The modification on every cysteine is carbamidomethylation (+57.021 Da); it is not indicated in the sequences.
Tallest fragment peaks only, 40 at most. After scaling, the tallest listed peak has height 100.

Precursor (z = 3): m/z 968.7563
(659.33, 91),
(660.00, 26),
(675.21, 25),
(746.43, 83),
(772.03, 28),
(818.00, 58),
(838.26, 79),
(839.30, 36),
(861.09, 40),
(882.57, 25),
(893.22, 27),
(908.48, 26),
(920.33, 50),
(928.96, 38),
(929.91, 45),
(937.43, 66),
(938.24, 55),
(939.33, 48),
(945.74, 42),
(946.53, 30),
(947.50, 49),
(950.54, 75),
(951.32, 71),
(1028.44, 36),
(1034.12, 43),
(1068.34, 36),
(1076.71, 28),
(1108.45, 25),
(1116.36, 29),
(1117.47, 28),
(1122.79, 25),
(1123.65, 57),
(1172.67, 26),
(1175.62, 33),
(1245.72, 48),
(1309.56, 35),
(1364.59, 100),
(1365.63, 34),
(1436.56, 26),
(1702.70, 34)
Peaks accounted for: 659.33 (y(6)+); 675.21 (b(6)+); 746.43 (y(7)+); 838.26 (b(7)+); 839.30 (b(7)+ M+1); 929.91 (b(18)-H2O++); 1028.44 (y(11)+); 1034.12 (y(22)++); 1068.34 (b(9)+); 1123.65 (b(23)++); 1245.72 (y(25)++); 1702.70 (b(16)+)
What it could be:
#1 LGEDPYYTEN(deam)GGGQGYSSGPGASPETQGK, probability 80%
#2 anything else, probability 20%

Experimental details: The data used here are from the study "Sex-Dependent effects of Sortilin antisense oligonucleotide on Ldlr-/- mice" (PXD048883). The sample originates from Mus musculus. Digested with trypsin. The instrument in this experiment was Orbitrap Fusion Lumos; ions were fragmented by CID. Fragment m/z values are accurate only to about 0.5.